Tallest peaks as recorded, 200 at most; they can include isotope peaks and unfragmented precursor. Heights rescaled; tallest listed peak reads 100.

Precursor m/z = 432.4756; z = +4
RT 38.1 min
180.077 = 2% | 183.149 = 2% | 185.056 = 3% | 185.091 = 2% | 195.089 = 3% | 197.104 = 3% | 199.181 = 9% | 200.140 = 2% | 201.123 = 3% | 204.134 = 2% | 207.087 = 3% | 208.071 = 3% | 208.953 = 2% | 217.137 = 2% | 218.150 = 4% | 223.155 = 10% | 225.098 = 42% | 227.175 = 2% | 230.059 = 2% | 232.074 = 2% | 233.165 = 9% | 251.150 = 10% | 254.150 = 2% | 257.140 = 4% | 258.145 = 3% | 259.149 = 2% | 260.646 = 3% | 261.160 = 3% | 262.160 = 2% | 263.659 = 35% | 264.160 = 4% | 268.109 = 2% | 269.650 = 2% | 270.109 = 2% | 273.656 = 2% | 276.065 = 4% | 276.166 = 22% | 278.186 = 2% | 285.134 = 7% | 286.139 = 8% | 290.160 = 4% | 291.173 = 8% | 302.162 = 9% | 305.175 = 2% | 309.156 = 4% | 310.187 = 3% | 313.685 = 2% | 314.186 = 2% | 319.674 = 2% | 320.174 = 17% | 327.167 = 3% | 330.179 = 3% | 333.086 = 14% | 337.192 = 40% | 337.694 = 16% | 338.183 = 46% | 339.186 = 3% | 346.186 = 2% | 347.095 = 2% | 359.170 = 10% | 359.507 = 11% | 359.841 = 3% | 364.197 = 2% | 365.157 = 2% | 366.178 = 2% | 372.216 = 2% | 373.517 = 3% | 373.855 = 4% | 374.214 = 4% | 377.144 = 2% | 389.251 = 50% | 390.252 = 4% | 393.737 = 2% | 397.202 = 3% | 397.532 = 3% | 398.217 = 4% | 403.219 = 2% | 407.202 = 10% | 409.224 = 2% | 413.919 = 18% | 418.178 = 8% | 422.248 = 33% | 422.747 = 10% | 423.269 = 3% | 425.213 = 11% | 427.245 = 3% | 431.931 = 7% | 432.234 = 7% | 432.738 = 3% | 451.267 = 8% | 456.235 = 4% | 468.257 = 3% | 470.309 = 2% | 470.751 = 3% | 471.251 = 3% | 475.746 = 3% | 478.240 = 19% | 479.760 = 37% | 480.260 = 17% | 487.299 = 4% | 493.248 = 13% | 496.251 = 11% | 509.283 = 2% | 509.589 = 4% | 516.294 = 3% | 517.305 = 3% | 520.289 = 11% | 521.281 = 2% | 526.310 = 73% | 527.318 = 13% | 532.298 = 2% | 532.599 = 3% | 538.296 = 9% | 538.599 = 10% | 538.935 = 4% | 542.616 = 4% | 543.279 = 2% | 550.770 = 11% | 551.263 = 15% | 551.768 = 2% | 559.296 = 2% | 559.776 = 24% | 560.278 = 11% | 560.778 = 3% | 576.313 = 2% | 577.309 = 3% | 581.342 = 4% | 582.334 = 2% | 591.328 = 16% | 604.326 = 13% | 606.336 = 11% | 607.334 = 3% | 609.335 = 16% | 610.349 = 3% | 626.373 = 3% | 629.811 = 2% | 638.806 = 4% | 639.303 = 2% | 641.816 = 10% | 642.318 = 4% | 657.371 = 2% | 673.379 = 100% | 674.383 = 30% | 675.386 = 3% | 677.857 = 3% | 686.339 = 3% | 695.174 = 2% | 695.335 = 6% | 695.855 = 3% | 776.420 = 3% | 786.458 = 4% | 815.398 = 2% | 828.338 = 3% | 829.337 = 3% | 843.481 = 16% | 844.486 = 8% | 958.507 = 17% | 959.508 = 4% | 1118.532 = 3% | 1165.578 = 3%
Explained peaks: 197.104 internal SH-28, 201.123 b2, 207.087 internal SH-18, 223.155 internal HI-28, 225.098 internal SH, 232.074 internal AC(cam), 233.165 internal IF-28, 251.150 internal HI, 257.140 internal FH-28, 260.646 b5-18^2, 261.160 internal IF, 263.659 y4^2, 264.160 y4^2+i, 269.650 b5^2, 276.065 internal C(cam)D, 276.166 y2, 285.134 internal FH, 286.139 internal DGI, 305.175 b6^2, 310.187 a3, 320.174 y8^3, 333.086 internal C(cam)DG, 337.192 y5^2, 337.694 y5^2+i, 338.183 b3, 339.186 b3+i, 373.517 y9^3, 389.251 y3, 390.252 y3+i, 393.737 y6^2, 397.202 y10^3, 398.217 internal IFH, 422.248 y7^2, 422.747 y7^2+i, 423.269 a4, 425.213 internal SHIS, 451.267 b4, 470.751 y8-18^2, 471.251 y8-17^2, 479.760 y8^2, 480.260 y8^2+i, 509.283 y4-17, 509.589 y13^3, 520.289 b5-18, 526.310 y4, 527.318 y4+i, 538.296 b5, 538.599 y14^3, 538.935 y14^3+i, 550.770 y9-18^2, 551.263 y9-17^2, 551.768 y9-17^2+i, 559.776 y9^2, 560.278 y9^2+i, 560.778 y9^2+2i, 581.342 a6, 591.328 b6-18, 609.335 b6, 629.811 y11-18^2, 638.806 y11^2, 639.303 y11^2+i, 673.379 y5, 674.383 y5+i, 675.386 y5+2i, 686.339 y12-18^2, 786.458 y6, 843.481 y7, 844.486 y7+i, 958.507 y8, 959.508 y8+i, 1118.532 y9
Rank 1: LSHISAC(cam)DGIFHLTR (confidence 99%)
PTMs: carbamidomethylation on C7
Theoretical neutral mass: 1725.8621 Da
Mass error: +6.5 ppm
Matched intensity: 72%
Backbone bonds with an ion: 13 of 14

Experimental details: Species of origin: Homo sapiens. Experimental condition: run type: fraction series; material: cell lysate tryptic digest; method: 2D SCX-RP UHPLC-MS/MS, short gradients; fraction: SCX 500 mM salt step. Fragmentation type: HCD.